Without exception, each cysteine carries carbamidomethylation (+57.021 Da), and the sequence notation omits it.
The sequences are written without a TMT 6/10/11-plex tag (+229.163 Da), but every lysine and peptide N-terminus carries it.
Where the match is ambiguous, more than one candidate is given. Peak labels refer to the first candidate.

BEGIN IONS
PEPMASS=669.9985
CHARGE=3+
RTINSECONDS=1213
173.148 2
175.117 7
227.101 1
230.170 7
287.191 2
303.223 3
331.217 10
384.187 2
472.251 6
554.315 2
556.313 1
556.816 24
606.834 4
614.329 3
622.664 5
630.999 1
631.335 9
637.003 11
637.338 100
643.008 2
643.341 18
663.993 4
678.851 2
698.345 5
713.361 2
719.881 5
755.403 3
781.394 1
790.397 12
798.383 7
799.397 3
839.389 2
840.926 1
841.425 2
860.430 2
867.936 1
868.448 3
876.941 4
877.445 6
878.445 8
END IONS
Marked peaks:
y1 +R 175.117
y4 +APE 472.251
y6 +PE 698.345
y8++ +GK 556.816
y9++ +D 614.329
y10++ +E 678.851
y13++ +PGS[Phospho] 839.389
b1 +T 331.217
y3-NH3 384.187
y11-H3PO4++ 713.361
y13-H3PO4++ 790.397
b4-H3PO4 554.315
b6-H3PO4 798.383
b8-H3PO4++ 606.834
b10-H3PO4++ 719.881
b11-H3PO4++ 755.403
b13-H3PO4++ 868.448
a1 303.223
p-H3PO4+++ 637.338
p-H2O+++ 663.993
int(PE) 227.101
intact tag 230.170
Top candidate: TPGS[Phospho]EDGKPEAPER (99%)
PTMs: phosphorylation on S4
Formula: C76[13C]8H137N20[15N]2O32P
Precursor error: +1.0 ppm
Explained intensity: 73%
From protein: Ataxin 2-like (atxn2l, F1QA42)
Location: 624-637
Observed mass: 2006.974 Da
Order taken from the database: P2-S4, G7-K8, P9-E10, A11-E13

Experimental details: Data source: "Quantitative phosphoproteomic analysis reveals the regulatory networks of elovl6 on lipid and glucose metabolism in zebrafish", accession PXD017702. The sample was sourced from Danio rerio. Conditions of this sample: material: liver; extract: IMAC phosphopeptide enrichment; tmt mix: wild type and elovl6 knockout livers. The sample was digested using trypsin. Spectra from Q Exactive Plus, fragmentation method HCD.